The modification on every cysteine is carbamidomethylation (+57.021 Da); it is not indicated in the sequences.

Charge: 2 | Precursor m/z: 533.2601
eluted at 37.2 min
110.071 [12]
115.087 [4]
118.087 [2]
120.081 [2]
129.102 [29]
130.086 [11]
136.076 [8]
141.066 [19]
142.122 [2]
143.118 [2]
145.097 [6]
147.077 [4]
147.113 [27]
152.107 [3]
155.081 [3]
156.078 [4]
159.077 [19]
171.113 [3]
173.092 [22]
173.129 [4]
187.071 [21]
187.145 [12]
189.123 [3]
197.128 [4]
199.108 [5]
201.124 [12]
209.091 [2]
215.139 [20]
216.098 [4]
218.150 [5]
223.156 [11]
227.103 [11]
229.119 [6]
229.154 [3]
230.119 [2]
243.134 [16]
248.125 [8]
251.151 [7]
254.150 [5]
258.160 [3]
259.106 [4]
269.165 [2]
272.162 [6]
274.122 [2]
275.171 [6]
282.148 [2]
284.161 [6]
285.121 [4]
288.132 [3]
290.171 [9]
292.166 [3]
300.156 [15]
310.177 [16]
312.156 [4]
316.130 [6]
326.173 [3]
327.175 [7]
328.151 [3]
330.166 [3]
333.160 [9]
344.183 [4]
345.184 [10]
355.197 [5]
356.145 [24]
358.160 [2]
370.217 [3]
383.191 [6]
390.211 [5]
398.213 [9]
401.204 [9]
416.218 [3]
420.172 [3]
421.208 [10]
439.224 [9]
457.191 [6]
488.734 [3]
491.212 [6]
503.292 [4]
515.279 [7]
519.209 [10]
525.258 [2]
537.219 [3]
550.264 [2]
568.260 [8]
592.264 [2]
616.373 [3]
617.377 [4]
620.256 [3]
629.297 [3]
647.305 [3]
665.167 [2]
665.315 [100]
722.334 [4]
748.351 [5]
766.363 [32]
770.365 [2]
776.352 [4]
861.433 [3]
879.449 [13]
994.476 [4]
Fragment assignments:
mz,ion
147.113,y1
310.177,y2
439.224,y3
568.260,y4
665.315,y5
333.160,y5^2+
766.363,y6
879.449,y7
994.476,y8
187.071,b2
300.156,b3
401.204,b4
129.102,y1-H2O
130.086,y1-NH3
292.166,y2-H2O
421.208,y3-H2O
647.305,y5-H2O
748.351,y6-H2O
861.433,y7-H2O
488.734,y8-H2O^2+
282.148,b3-H2O
383.191,b4-H2O
159.077,a2
272.162,a3
171.113,int. TP-CO
187.145,int. LT-CO
197.128,int. LT-H2O
199.108,int. TP
201.124,int. DL-CO
209.091,int. PE-H2O
215.139,int. LT
227.103,int. PE
229.119,int. DL
312.156,int. DLT-H2O
328.151,int. TPE
330.166,int. DLT
356.145,int. PEE
457.191,int. TPEE
519.209,int. PEEY
136.076,Imm-Y
Top hit: ADLTPEEYK
Certainty: 99%
Alternatives: none
Precursor mass error: +2.9 ppm; Matched intensity: 62%; Bonds covered: 8 of 8; From protein: Amine oxidase (aoc2, A0A8M1N4I9); Peptide ends: one end was not made by the enzyme; Residues the ladder does not order: none

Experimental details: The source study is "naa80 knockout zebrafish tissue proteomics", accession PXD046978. Sample origin: Danio rerio. Zebrafish carrying CRISPR knockout alleles of naa80, the actin N-terminal acetyltransferase, were used to test whether Naa80 acetylates actins in vivo. Skeletal muscle, heart and gut from wild-type, heterozygous and homozygous (two allele) adult fish were analysed by shotgun proteomics to read actin N-terminal acetylation status. The sample: material: gut; genotype: wild type. Digestion enzyme: trypsin. Peptides were fragmented with HCD and the spectra were recorded on Orbitrap Exploris 480.